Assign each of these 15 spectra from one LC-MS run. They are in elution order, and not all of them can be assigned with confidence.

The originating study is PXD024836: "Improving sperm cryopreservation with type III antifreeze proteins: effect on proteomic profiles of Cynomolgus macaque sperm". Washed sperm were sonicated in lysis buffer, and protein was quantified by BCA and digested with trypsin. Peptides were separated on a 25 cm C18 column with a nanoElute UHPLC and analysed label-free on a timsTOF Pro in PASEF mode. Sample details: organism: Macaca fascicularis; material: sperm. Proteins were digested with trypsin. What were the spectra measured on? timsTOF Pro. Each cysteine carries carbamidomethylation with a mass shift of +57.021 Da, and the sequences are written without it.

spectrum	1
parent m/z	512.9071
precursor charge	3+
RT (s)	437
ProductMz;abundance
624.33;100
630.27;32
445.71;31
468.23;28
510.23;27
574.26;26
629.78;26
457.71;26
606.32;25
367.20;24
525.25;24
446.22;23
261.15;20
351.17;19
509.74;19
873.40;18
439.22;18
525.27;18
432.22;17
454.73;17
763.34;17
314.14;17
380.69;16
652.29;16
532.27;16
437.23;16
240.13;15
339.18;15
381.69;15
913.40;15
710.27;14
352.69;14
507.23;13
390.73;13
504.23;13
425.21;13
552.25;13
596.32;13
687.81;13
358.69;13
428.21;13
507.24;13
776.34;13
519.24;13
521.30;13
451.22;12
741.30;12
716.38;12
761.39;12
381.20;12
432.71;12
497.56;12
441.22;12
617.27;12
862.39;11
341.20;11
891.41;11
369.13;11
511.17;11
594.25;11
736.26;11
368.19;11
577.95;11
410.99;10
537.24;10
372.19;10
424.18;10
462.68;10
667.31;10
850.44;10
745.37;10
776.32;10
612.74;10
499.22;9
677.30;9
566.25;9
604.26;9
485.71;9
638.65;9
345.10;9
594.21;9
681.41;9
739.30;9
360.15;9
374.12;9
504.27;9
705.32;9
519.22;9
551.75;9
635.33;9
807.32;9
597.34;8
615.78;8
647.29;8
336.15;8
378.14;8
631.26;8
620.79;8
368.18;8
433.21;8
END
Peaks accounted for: [(261.15, "y3"), (367.20, "b4-H2O"), (372.19, "y4-H2O"), (381.20, "b8++"), (445.71, "b9++"), (468.23, "b5"), (485.71, "y9++"), (507.24, "parent-NH3+++"), (519.24, "y5"), (574.26, "b11++"), (606.32, "b7-H2O"), (624.33, "b7"), (629.78, "b12-H2O++"), (630.27, "y6-NH3"), (647.29, "y6"), (667.31, "b13++"), (761.39, "b8"), (776.34, "y7"), (913.40, "y8")]
ID: GVEVT[Dehydrated]VGHEQEEGGK (about even) / GVE[Dehydrated]VTVGHEQEEGGK (less likely)
The peaks do not settle the modification site.

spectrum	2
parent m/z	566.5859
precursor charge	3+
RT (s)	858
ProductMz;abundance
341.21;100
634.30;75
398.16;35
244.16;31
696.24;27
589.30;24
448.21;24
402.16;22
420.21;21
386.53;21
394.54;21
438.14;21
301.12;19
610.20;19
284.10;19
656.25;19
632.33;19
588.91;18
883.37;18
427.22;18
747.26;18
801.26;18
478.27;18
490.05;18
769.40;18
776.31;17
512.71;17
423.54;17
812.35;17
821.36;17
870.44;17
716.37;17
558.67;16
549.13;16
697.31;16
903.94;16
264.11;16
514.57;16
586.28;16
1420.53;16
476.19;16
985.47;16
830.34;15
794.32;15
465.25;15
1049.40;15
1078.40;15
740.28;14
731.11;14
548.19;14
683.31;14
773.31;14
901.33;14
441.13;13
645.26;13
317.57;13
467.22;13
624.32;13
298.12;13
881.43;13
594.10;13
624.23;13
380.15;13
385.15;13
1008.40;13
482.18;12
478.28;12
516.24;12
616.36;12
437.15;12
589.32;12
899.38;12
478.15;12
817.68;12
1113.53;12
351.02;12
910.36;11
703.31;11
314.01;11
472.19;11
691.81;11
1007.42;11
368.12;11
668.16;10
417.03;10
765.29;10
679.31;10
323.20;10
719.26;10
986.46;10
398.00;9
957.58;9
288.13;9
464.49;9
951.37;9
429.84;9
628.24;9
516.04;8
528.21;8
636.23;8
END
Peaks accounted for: [(244.16, "y2"), (288.13, "a3"), (298.12, "b3-H2O"), (341.21, "y3"), (402.16, "internal GQDT"), (427.22, "y7-NH3++"), (478.28, "y4"), (528.21, "b5"), (589.32, "y5-NH3"), (634.30, "y11++"), (683.31, "y12-NH3++"), (691.81, "y12++"), (769.40, "y6"), (776.31, "b14++"), (812.35, "y14-NH3++"), (870.44, "y7"), (985.47, "y8"), (1113.53, "y9")]
ID: GE[Dehydrated]FDPGQDTYQHPPK (more likely than not) / GEFD[Dehydrated]PGQDTYQHPPK (less likely)
The peaks do not settle the modification site.

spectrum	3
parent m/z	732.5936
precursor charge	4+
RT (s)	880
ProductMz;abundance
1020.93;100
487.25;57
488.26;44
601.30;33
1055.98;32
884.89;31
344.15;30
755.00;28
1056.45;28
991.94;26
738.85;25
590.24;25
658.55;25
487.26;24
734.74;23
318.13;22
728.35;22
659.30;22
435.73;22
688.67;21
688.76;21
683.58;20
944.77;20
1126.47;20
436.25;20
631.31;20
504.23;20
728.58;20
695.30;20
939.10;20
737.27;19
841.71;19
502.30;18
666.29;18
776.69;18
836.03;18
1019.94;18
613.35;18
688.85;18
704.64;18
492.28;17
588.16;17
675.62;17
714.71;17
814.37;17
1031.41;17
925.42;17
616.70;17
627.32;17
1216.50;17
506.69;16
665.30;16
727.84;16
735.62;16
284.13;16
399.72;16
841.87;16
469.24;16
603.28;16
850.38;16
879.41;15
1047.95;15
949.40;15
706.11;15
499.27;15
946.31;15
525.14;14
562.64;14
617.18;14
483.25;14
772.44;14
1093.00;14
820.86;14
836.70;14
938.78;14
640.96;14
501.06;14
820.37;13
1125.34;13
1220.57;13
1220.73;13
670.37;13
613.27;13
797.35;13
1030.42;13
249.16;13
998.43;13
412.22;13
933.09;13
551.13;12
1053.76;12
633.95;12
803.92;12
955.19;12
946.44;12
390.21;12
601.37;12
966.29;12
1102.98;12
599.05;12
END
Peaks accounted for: [(249.16, "a2"), (284.13, "y5-NH3++"), (390.21, "y3"), (399.72, "b7-H2O++"), (412.22, "internal PVSQ"), (435.73, "b8-NH3++"), (469.24, "y4-H2O"), (483.25, "internal PVSQA"), (487.26, "y4"), (502.30, "b4"), (506.69, "y9-H2O++"), (601.37, "b5"), (665.30, "y12++"), (695.30, "y6-H2O"), (704.64, "y20+++"), (728.35, "parent-NH3++++"), (814.37, "b23+++"), (820.86, "y15++"), (841.71, "y24+++"), (884.89, "y16++"), (938.78, "y26+++"), (1020.93, "y19++"), (1030.42, "y9"), (1047.95, "y20-NH3++"), (1056.45, "y20++"), (1216.50, "y11")]
ID: IYKPVSQAGSQQSSHLSVDDSEN[Ammonia-loss]PSQR (less likely)

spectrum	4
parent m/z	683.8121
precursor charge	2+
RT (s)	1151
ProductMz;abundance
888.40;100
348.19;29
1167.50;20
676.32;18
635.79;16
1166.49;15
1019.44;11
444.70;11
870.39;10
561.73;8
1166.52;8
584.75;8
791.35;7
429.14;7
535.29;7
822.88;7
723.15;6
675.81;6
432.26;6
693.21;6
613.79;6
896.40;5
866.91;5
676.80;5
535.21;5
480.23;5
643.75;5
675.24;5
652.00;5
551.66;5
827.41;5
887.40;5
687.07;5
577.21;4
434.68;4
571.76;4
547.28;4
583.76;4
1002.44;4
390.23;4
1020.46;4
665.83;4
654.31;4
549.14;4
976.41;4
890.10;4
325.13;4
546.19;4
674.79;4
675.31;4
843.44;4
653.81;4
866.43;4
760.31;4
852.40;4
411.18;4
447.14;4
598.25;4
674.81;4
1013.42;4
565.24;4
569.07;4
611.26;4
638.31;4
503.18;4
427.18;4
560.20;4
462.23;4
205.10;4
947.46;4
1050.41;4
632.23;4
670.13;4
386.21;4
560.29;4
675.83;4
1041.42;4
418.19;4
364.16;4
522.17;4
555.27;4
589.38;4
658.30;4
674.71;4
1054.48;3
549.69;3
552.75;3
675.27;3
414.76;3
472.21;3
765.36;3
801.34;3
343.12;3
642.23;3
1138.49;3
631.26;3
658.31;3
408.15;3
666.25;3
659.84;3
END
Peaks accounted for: [(348.19, "b3"), (432.26, "y3"), (444.70, "y7++"), (547.28, "y4"), (583.76, "y9++"), (658.31, "y5-H2O"), (674.81, "parent-H2O++"), (675.31, "parent-NH3++"), (675.81, "parent-NH3++ isotope"), (676.32, "y5"), (791.35, "y6"), (870.39, "y7-H2O"), (888.40, "y7"), (1002.44, "y8-NH3"), (1019.44, "y8"), (1166.52, "y9")]
ID: TVFMPDEDERK (almost certain)
Calculated monoisotopic mass: 1365.6235 Da; Precursor error: -10.1 ppm; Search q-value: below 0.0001; Cleavage: one end was not made by the enzyme

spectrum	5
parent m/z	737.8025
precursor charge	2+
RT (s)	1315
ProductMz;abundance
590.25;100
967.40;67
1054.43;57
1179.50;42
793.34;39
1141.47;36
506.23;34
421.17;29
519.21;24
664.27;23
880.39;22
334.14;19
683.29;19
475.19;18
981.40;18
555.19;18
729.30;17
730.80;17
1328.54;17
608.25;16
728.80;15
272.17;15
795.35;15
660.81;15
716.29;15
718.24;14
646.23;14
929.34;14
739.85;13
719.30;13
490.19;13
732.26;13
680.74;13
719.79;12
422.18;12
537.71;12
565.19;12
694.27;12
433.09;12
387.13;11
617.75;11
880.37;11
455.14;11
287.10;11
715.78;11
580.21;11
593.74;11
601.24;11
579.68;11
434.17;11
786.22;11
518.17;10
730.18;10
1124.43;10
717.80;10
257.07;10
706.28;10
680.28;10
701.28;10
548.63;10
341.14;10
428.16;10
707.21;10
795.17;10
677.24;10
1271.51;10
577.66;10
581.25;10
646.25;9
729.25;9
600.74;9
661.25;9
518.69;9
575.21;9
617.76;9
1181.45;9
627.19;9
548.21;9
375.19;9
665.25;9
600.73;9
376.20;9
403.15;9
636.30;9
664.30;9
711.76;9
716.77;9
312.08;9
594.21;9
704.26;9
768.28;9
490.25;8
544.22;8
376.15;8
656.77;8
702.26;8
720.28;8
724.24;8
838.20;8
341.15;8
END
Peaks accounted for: [(334.14, "b3"), (375.19, "y3"), (403.15, "b4-H2O"), (421.17, "b4"), (475.19, "y9-H2O++"), (490.19, "b5-H2O"), (506.23, "y4"), (664.27, "y13++"), (719.30, "y6-NH3"), (728.80, "parent-H2O++"), (729.30, "parent-H2O++ isotope"), (793.34, "y7"), (880.37, "y8"), (967.40, "y9"), (1054.43, "y10"), (1124.43, "y11-NH3"), (1141.47, "y11")]
ID: FGESSSSGTEMNNK (almost certain)
Calculated monoisotopic mass: 1473.6042 Da; Precursor error: -9.3 ppm; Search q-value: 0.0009; Cleavage: one end was not made by the enzyme

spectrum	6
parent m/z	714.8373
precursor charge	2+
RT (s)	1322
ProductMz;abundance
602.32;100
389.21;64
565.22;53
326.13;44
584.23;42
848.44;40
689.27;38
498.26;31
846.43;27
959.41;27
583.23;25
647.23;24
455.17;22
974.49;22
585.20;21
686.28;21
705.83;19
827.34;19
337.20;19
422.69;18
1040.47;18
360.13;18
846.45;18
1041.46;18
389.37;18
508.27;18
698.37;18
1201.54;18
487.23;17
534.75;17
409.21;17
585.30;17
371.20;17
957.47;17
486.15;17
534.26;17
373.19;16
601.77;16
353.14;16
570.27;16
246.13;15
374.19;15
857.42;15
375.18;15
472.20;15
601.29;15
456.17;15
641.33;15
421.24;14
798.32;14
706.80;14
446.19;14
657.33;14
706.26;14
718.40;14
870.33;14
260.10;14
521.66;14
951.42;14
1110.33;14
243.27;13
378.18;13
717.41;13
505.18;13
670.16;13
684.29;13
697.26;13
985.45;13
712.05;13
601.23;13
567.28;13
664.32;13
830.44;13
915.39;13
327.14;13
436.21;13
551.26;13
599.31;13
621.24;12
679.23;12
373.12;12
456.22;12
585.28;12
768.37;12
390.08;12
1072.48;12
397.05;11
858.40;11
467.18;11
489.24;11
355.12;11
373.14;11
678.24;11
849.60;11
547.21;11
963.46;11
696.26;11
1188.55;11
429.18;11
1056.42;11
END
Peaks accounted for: [(326.13, "b3"), (373.19, "internal QML"), (389.21, "y3"), (455.17, "b4"), (456.22, "internal NVQN"), (472.20, "internal VDEQ"), (487.23, "internal QMLN"), (565.22, "b5-H2O"), (583.23, "b5"), (585.30, "y5-NH3"), (602.32, "y5"), (696.26, "b6-H2O"), (698.37, "y6-NH3"), (705.83, "parent-H2O++"), (827.34, "b7"), (846.45, "y7"), (957.47, "y8-NH3"), (974.49, "y8"), (1040.47, "b9"), (1201.54, "y10-NH3")]
ID: E[Dehydrated]VDEQMLNVQNK (less likely) / EVDE[Dehydrated]QMLNVQNK (less likely) / EVD[Dehydrated]EQMLNVQNK (less likely)
The peaks do not settle the modification site.

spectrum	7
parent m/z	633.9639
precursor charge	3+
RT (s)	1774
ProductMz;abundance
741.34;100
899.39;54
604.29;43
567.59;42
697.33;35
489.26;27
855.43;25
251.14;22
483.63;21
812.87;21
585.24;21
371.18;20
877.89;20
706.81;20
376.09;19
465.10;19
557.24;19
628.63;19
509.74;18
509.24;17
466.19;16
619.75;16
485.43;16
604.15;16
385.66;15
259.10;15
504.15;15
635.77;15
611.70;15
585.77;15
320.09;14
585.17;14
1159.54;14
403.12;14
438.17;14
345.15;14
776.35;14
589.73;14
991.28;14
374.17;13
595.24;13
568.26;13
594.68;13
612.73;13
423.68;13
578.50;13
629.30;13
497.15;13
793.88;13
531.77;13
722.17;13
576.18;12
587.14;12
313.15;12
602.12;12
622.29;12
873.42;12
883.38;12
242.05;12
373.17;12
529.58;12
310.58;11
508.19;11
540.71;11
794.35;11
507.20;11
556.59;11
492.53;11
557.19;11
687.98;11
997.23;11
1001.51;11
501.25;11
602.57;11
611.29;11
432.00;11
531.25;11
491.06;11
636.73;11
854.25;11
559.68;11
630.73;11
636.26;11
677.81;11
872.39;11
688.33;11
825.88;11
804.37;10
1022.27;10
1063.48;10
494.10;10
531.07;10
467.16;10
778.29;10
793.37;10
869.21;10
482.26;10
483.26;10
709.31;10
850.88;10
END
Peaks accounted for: [(371.18, "y6++"), (373.17, "y3-NH3"), (438.17, "internal NGHE"), (489.26, "y4"), (501.25, "y8++"), (509.24, "b5"), (604.29, "y5"), (741.34, "y6"), (793.37, "y13++"), (793.88, "y13++ isotope"), (804.37, "b14-NH3++"), (812.87, "b14++"), (899.39, "b8"), (1001.51, "y8"), (1159.54, "b10")]
ID: SLNGHEFNFIHDVNEK (highly likely)
Calculated monoisotopic mass: 1898.8911 Da; Precursor error: -11.2 ppm; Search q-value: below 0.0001; Cleavage: one end was not made by the enzyme

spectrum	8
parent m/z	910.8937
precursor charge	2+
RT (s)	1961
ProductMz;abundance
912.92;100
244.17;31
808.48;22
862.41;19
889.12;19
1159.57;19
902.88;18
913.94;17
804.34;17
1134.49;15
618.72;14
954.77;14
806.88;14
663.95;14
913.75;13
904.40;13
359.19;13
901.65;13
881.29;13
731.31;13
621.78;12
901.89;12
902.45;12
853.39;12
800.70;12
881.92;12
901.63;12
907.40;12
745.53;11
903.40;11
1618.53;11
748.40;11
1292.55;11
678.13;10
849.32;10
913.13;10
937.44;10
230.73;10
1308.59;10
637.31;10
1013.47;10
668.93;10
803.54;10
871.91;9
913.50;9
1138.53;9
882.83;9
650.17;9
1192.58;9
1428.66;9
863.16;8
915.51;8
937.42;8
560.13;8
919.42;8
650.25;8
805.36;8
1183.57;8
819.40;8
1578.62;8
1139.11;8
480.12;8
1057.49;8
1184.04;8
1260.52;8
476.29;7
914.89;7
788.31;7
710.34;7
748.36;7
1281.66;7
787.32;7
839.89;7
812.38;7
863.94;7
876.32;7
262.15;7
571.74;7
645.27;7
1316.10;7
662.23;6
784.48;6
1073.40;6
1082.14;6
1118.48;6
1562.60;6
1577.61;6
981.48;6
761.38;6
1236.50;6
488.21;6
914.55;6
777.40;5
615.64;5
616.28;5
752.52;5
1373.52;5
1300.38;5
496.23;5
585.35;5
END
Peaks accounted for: [(244.17, "y2"), (359.19, "y3"), (488.21, "b10-H3PO4++"), (585.35, "y5"), (618.72, "b11++"), (662.23, "b6"), (748.40, "y6"), (804.34, "y14++"), (901.89, "parent-H2O++"), (1073.40, "b10"), (1159.57, "y10"), (1308.59, "y11-H2O"), (1577.61, "b14"), (1578.62, "b14 isotope")]
ID: NVGHSS[Phospho]PGPCYLLDPK (less likely) / NVGHS[Phospho]SPGPCYLLDPK (less likely)
The peaks do not settle the modification site.

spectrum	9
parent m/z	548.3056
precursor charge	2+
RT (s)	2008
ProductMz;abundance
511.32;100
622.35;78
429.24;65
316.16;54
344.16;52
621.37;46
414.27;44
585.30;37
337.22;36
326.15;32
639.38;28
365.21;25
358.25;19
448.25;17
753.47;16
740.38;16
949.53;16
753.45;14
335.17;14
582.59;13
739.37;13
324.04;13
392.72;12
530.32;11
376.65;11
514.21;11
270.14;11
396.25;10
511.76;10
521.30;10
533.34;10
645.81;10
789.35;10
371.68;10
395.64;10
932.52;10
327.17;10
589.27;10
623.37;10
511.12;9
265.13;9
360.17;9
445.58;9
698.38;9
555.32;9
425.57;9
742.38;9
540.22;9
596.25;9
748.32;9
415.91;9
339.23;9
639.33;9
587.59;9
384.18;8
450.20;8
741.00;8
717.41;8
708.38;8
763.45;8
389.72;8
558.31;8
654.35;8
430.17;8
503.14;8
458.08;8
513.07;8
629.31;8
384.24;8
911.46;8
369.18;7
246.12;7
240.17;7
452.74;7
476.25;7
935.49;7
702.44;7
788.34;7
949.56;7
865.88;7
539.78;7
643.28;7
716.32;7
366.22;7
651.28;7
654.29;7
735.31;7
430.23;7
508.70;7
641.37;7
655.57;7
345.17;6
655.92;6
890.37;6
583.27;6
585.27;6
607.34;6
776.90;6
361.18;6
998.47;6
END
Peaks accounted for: [(316.16, "a3"), (326.15, "b3-H2O"), (344.16, "b3"), (365.21, "internal PGPI"), (414.27, "y4"), (511.32, "y5"), (585.30, "b5"), (622.35, "y6-NH3"), (639.38, "y6"), (739.37, "b7")]
ID: FN[Ammonia-loss]VIQPGPIK (about even)

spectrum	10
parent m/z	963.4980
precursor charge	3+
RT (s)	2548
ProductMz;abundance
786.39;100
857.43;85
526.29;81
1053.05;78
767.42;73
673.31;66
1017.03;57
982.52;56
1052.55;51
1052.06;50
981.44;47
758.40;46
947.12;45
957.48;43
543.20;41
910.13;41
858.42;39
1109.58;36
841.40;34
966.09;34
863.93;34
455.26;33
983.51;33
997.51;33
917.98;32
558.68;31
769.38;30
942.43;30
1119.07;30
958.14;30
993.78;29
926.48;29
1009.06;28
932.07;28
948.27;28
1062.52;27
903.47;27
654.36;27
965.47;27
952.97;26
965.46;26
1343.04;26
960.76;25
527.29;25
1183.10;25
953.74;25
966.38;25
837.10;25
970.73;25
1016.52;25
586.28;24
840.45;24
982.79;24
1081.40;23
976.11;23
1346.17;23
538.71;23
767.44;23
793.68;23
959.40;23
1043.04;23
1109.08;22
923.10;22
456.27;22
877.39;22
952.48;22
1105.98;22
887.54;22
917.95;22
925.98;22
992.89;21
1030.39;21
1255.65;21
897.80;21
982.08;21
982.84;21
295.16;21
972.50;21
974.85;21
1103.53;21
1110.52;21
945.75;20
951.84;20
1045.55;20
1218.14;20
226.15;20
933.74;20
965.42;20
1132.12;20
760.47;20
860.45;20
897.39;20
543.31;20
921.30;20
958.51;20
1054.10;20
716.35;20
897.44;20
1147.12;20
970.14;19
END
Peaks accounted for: [(455.26, "y4"), (526.29, "y5"), (654.36, "y6"), (767.44, "y7"), (957.48, "parent-NH3+++"), (982.52, "y9"), (1052.55, "b20-NH3++"), (1053.05, "b20-NH3++ isotope"), (1062.52, "b10-NH3"), (1109.08, "b21-NH3++"), (1109.58, "b21-NH3++ isotope")]
ID: VVSQSSIYSQTENLIAGKSQIQAPNPK at M+1 (less likely) / VVSQSSIYSQTEN[Deamidated]LIAGKSQIQAPNPK (less likely) / VVSQSSIYSQ[Deamidated]TENLIAGKSQIQAPNPK (less likely) / VVSQ[Deamidated]SSIYSQTENLIAGKSQIQAPNPK (less likely)

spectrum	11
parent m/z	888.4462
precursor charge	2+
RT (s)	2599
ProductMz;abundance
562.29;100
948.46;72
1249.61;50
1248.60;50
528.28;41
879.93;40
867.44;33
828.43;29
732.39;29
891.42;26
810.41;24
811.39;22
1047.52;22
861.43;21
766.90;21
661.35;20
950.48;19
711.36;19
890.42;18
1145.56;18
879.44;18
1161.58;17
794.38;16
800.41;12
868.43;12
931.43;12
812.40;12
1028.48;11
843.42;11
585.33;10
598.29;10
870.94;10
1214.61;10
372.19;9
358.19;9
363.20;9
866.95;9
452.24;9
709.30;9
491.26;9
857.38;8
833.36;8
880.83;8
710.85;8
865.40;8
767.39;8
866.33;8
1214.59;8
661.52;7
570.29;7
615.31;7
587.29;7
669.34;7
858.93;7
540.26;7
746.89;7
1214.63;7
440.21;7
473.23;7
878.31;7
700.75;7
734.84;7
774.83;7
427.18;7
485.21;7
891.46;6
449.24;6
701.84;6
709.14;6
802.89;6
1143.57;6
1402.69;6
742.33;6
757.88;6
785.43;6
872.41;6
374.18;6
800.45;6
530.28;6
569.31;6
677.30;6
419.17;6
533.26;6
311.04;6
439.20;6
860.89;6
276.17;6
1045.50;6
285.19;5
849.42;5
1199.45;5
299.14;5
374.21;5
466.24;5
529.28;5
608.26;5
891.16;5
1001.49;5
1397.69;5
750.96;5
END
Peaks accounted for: [(276.17, "y2"), (363.20, "y3"), (449.24, "b8-H2O++"), (473.23, "y4-H2O"), (491.26, "y4"), (528.28, "b4"), (562.29, "y5"), (598.29, "b5-NH3"), (615.31, "b5"), (661.35, "y6"), (701.84, "y13-NH3++"), (711.36, "b6-H2O"), (732.39, "y7"), (757.88, "y14-H2O++"), (766.90, "y14++"), (810.41, "b7-H2O"), (811.39, "b7-NH3"), (828.43, "b7"), (843.42, "y8-H2O"), (861.43, "y8"), (879.44, "parent-H2O++"), (879.93, "parent-NH3++"), (931.43, "y9-NH3"), (948.46, "y9"), (1047.52, "y10"), (1143.57, "y11-H2O"), (1161.58, "y11"), (1214.61, "b11"), (1248.60, "y12"), (1249.61, "y12 isotope"), (1402.69, "y13-NH3")]
ID: GWLK[Carbamyl]SNVSEAVAQSTR (highly likely)
Calculated monoisotopic mass: 1774.8962 Da; Precursor error: -10.3 ppm

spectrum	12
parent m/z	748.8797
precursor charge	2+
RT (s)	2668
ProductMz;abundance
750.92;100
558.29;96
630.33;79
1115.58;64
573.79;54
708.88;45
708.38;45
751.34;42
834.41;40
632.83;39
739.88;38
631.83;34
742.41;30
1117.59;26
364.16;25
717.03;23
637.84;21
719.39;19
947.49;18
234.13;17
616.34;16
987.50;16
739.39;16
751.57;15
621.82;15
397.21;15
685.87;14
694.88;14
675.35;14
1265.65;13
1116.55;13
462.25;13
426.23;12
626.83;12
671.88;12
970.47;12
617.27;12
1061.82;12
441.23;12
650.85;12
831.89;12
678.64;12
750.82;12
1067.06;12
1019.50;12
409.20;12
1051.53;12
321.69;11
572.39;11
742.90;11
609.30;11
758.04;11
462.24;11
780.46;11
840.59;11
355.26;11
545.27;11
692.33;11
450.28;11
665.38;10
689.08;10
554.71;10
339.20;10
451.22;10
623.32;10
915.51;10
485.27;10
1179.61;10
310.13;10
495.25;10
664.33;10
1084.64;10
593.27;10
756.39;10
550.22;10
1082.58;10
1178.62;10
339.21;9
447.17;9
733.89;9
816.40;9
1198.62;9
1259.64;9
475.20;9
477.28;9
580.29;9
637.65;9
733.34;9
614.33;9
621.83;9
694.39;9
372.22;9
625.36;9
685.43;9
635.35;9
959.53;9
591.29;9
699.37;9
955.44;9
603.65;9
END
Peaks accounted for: [(364.16, "b3-H2O"), (409.20, "y7-NH3++"), (462.25, "y4"), (558.29, "y10++"), (591.29, "y5"), (609.30, "b11-H2O++"), (623.32, "y11-NH3++"), (631.83, "y11++"), (675.35, "y12++"), (719.39, "y6"), (739.88, "parent-H2O++"), (816.40, "y7-H2O"), (834.41, "y7"), (947.49, "y8"), (1115.58, "y10")]
ID: FSFPAIDKETVDK (almost certain)
Calculated monoisotopic mass: 1495.7559 Da; Precursor error: -7.4 ppm; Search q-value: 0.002; Cleavage: one end was not made by the enzyme

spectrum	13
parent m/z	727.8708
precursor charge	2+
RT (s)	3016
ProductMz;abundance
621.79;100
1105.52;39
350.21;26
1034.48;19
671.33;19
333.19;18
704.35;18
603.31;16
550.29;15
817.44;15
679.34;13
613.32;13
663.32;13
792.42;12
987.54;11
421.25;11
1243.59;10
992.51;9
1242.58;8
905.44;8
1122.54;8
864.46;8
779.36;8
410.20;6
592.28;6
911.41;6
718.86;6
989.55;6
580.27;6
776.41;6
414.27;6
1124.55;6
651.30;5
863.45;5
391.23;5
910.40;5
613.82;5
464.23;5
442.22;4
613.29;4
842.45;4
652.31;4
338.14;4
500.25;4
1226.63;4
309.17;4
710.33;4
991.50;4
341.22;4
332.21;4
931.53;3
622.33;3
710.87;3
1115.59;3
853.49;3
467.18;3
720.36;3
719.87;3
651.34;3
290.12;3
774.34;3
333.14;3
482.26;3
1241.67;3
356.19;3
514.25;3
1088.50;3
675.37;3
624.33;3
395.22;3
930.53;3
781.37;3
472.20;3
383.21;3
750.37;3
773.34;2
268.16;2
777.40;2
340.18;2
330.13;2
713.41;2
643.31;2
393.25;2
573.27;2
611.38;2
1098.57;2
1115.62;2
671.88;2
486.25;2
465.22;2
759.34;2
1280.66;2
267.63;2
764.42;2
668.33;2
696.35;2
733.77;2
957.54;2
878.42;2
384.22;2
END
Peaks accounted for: [(330.13, "internal AEE"), (332.21, "b3-H2O"), (333.19, "y2"), (350.21, "b3"), (393.25, "a4"), (421.25, "b4"), (464.23, "y3"), (467.18, "internal HAEE"), (550.29, "b5"), (592.28, "y4"), (613.29, "y10-NH3++"), (621.79, "y10++"), (651.34, "a6"), (663.32, "y5"), (671.33, "y11++"), (679.34, "b6"), (718.86, "parent-H2O++"), (764.42, "a7"), (776.41, "y6"), (792.42, "b7"), (863.45, "b8"), (905.44, "y7"), (991.50, "b9"), (1034.48, "y8"), (1088.50, "y9-NH3"), (1105.52, "y9"), (1122.54, "b10"), (1242.58, "y10"), (1243.59, "y10 isotope")]
ID: IVHAEELAQMWK (almost certain)
Calculated monoisotopic mass: 1453.7388 Da; Precursor error: -8.1 ppm; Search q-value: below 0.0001; Cleavage: one end was not made by the enzyme

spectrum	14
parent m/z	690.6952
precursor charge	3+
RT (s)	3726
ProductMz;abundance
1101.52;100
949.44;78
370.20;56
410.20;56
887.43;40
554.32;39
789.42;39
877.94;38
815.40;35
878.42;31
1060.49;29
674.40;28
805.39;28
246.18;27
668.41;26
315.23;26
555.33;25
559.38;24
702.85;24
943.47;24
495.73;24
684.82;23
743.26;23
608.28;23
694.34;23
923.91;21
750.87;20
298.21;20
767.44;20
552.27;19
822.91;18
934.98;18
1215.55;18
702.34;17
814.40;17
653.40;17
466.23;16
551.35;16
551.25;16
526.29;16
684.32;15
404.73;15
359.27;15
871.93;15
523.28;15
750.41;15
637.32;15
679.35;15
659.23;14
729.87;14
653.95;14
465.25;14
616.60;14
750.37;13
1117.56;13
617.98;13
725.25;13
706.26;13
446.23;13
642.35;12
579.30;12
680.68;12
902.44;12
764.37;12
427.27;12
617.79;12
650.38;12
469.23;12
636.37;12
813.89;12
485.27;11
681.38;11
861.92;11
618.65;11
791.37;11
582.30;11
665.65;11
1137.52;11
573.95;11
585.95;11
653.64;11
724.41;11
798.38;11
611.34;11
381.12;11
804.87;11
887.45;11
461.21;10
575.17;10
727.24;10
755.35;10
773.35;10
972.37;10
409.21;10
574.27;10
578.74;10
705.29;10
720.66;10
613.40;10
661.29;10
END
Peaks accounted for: no ion series assigned
ID: no reliable match

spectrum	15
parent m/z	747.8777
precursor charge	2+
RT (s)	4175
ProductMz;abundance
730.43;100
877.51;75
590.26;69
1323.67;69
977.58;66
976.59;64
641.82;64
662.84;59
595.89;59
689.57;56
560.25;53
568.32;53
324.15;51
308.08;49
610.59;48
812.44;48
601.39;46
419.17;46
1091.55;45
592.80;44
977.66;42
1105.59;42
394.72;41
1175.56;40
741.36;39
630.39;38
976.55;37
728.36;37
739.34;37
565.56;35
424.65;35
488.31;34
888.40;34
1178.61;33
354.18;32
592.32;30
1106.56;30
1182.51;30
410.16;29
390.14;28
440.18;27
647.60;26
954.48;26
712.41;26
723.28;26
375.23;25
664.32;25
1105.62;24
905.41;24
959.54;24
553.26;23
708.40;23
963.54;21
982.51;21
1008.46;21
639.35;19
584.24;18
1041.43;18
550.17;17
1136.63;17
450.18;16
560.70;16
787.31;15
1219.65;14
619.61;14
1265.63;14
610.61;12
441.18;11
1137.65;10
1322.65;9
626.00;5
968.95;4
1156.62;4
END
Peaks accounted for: [(375.23, "y3"), (390.14, "b4"), (488.31, "y4"), (601.39, "y5"), (730.43, "y6"), (877.51, "y7"), (959.54, "y8-NH3"), (976.59, "y8"), (1105.62, "y9"), (1265.63, "y10"), (1322.65, "y11")]
ID: TAGCEVFEILLSR (highly likely)
Calculated monoisotopic mass: 1493.7548 Da; Precursor error: -9.3 ppm; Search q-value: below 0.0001; Cleavage: one end was not made by the enzyme